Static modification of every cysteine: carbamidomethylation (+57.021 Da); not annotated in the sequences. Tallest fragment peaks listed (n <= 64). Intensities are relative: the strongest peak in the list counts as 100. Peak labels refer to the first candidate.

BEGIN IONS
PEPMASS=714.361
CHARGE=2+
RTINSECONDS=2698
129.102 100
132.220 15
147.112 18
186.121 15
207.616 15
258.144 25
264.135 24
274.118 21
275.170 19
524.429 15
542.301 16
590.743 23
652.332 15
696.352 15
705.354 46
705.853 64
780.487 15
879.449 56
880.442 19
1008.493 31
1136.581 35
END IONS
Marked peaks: 129.102 = y1-H2O | 147.112 = y1 | 258.144 = y2-NH3 | 264.135 = a2 | 274.118 = b2-H2O | 275.170 = y2 | 652.332 = y5 | 705.354 = precursor-H2O^2+ | 705.853 = precursor-NH3^2+ | 879.449 = y8 | 1008.493 = y9 | 1136.581 = y10
Matches:
- QYKEGLGTFEQK: 0.99
PTMs: none | Theoretical neutral mass: 1426.7092 Da | Matched intensity: 75% | Source protein: Carboxymuconolactone decarboxylase-like domain-containing protein (BATR1942_14280, A0ABN3ZCR2) | Species: Bacillus atrophaeus | Observed mass: 1426.707 Da | Residues the ladder does not order: Q1-Y2, G5-G7, T8-E10

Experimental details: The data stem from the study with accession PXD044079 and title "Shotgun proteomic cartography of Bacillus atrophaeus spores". Organism(s): Bacillus atrophaeus ATCC 9372. Digestion protease: trypsin. Mass spectrometer used: Q Exactive HF.